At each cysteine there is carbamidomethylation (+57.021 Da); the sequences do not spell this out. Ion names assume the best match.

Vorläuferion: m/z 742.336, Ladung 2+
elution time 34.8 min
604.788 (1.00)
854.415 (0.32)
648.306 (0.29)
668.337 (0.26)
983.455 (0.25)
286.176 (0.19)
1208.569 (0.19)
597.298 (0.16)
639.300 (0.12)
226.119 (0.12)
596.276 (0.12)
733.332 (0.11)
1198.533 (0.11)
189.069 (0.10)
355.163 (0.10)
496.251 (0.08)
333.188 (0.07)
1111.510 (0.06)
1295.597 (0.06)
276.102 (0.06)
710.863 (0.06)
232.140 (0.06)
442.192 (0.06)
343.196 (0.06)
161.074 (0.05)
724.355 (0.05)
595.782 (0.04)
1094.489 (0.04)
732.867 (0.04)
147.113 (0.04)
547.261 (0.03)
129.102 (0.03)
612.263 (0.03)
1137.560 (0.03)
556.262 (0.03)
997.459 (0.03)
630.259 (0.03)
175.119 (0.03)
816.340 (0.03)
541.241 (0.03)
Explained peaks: y10++ 604.788 | y7 854.415 | y11++ 648.306 | y6 668.337 | y8 983.455 | y10 1208.569 | y5 597.298 | y11-H2O++ 639.300 | internal-PQ 226.119 | y10-NH3++ 596.276 | parent-H2O++ 733.332 | b2 189.069 | internal-PQE 355.163 | y4 496.251 | y3 333.188 | y9 1111.510 | y11 1295.597 | b3 276.102 | y2 232.140 | internal-SPQE 442.192 | a2 161.074 | y10-H2O++ 595.782 | y9-NH3 1094.489 | y9-H2O++ 547.261 | y9++ 556.262 | b6 630.259 | y1 175.119 | b7 816.340 | internal-PQEW 541.241
Sequence: GMSPQEWATYTGR
How sure: very high
PTMs: none; Molecular formula: C64H94N18O21S; Monoisotopic mass: 1482.6562 Da; Intensity explained: 85%; Precursor neutral mass: 1482.657 Da; Residues the ladder does not order: G1-M2

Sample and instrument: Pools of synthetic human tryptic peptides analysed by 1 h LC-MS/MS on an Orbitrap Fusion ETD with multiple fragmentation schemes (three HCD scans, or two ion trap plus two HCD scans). Experimental condition: run type: standard. Fragment ions were generated by HCD. Origin: chemical peptide synthesis.